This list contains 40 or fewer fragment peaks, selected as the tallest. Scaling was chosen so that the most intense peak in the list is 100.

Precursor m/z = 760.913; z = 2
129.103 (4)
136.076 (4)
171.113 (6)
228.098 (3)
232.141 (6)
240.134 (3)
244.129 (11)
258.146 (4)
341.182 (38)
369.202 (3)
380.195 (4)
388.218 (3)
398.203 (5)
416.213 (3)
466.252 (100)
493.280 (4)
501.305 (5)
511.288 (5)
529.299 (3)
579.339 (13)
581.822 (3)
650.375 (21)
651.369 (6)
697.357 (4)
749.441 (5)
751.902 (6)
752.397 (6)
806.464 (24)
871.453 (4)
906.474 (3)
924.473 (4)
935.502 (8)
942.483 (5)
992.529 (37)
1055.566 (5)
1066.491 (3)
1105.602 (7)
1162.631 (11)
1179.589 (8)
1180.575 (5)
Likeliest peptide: LGSTGLGEGVAIPHGR (99%)
PTMs: none
Chemical formula: C65H109N21O21
Theoretical neutral mass: 1519.8107 Da
Matched intensity: 86%
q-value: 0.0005
Taxon: Burkholderia thailandensis
Measured neutral mass: 1519.811 Da
Residues the ladder does not order: L1-G2, G15-R16
Identified fragments: b2 (171.113); y2 (232.141); b3-H2O (240.134); b3 (258.146); b4-H2O (341.182); y3 (369.202); a5 (388.218); b5-H2O (398.203); b5 (416.213); y4 (466.252); a6 (501.305); b6-H2O (511.288); b6 (529.299); y5 (579.339); y12^2+ (581.822); y6 (650.375); b8-H2O (697.357); y7 (749.441); prec-H2O^2+ (751.902); prec-NH3^2+ (752.397); y8 (806.464); b10 (871.453); b11-H2O (924.473); y9 (935.502); b11 (942.483); y10 (992.529); b12 (1055.566); y11 (1105.602); y12 (1162.631)

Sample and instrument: The study covers Homo sapiens and Burkholderia thailandensis. Experimental condition: extract: total lysate (input); fraction: gel band 9. Peptides were generated by digestion with trypsin. These spectra were measured on Q Exactive.